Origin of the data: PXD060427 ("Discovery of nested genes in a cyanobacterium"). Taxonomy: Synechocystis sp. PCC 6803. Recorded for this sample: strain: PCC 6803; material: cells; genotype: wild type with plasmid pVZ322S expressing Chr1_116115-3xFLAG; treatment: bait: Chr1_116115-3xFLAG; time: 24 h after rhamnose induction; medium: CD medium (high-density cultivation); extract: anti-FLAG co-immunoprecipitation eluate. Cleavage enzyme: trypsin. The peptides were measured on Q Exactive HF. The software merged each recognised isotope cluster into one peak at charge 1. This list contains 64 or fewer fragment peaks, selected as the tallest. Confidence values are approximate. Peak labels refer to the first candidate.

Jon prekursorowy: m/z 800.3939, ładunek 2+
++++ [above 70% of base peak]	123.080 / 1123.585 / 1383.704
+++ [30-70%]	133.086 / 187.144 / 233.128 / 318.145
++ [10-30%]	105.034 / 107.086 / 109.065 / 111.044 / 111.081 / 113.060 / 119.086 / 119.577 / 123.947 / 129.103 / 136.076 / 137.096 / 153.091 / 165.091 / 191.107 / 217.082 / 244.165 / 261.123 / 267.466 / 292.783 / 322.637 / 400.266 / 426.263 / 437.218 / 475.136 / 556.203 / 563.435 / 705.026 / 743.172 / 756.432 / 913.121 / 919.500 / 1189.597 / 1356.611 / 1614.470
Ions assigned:
y2 244.165
y3 400.266
y6 756.432
y7 919.500
y9 1123.585
y11 1383.704
b2 217.082
b11 1356.611
y1-H2O 129.103
PYG internal 318.145
immonium Y 136.076
Rank 1: TDPYGFYQEVRPK
ID confidence: 99%
Modifications: none
Precursor error: +0.2 ppm
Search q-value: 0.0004
Observed mass: 1598.773 Da
Residues whose order the peaks leave open: T1-D2, P3-Y4, G5-F6, Q8-V10, P12-K13